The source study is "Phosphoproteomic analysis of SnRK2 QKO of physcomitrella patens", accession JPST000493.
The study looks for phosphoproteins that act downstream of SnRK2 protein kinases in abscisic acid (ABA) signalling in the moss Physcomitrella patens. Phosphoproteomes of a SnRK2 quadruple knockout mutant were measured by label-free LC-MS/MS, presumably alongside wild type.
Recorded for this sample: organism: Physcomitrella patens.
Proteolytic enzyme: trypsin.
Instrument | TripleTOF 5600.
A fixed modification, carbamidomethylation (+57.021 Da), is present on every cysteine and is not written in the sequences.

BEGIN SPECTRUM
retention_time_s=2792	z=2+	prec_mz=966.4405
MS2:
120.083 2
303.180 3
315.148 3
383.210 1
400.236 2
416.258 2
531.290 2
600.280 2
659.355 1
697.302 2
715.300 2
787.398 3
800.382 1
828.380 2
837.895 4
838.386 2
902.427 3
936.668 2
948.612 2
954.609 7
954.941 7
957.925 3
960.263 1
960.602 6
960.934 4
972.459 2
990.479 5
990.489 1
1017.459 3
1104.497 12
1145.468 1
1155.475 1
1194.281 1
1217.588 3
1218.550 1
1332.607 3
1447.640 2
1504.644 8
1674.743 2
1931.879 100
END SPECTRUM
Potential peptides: {"WAGLGN(deam)DISDDQQDIQR": 0.99}
Calculated mass: 1930.8657 Da | Precursor mass error: +0.4 ppm | Explained intensity: 77%
Fragment annotation:
* 1931.88 = p+
* 1104.50 = y(9)+
* 1504.64 = y(13)+
* 837.90 = y(15)++
* 1217.59 = y(10)+
* 1017.46 = y(8)+
* 303.18 = y(2)+
* 1332.61 = y(11)+
* 957.93 = p-NH3++
* 902.43 = y(7)+
* 787.40 = y(6)+
* 315.15 = b(3)+
* 600.28 = b(6)+
* 715.30 = b(7)+
* 1447.64 = y(12)+
* 416.26 = y(3)+
* 828.38 = b(8)+
* 697.30 = b(7)-H2O+
* 531.29 = y(4)+
* 1674.74 = y(15)+
* 659.36 = y(5)+
* 800.38 = y(14)-H2O++
* 1145.47 = b(11)+